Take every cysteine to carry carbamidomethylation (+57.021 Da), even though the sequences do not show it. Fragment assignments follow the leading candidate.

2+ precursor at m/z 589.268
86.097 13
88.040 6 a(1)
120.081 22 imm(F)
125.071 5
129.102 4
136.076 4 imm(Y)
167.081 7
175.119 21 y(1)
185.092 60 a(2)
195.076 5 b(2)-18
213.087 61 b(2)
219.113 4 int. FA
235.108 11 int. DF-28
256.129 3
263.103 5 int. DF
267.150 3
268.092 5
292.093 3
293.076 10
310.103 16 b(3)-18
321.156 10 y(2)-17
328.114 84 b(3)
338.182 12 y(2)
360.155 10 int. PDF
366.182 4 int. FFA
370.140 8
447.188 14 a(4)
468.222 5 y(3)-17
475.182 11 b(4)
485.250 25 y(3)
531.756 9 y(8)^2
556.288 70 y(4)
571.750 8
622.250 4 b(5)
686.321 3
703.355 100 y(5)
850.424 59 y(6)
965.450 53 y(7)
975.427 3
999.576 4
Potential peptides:
1) DPDFFAFYR: 99%
Calculated monoisotopic mass: 1176.5240 Da
Share of listed intensity explained: 90%
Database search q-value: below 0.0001

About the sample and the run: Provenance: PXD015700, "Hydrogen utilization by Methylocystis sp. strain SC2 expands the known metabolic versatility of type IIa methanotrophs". The biological source of the sample is Methylocystis hydrogenophila. Conditions of this sample: strain: SC2; material: cells. The proteins were cleaved with trypsin. Instrument used: Q Exactive.